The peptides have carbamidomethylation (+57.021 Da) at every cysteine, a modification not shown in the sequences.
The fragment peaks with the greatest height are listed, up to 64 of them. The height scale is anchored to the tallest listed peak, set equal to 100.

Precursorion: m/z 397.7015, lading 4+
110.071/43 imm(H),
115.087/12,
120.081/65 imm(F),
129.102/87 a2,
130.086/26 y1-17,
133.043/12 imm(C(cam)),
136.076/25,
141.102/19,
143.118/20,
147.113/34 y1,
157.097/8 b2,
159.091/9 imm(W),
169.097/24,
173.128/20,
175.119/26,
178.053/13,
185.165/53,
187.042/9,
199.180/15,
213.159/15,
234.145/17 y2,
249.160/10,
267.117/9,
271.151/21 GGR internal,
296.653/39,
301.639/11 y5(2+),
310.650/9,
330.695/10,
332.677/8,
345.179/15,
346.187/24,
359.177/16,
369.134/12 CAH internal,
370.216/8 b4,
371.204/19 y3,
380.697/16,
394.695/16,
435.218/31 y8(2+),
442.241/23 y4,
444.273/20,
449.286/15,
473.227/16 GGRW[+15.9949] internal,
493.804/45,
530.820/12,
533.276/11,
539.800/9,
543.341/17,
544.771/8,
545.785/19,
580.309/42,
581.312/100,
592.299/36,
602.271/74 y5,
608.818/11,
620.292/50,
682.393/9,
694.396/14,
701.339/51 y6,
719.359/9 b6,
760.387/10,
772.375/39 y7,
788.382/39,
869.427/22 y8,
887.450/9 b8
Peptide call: VGGRW[+15.9949]FPAVCAHSK, 70%

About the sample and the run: Material from Homo sapiens was analysed. Sample details: strain: HEK-293T; material: cells. Protease: trypsin. Mass spectrometer Q Exactive, fragmentation HCD.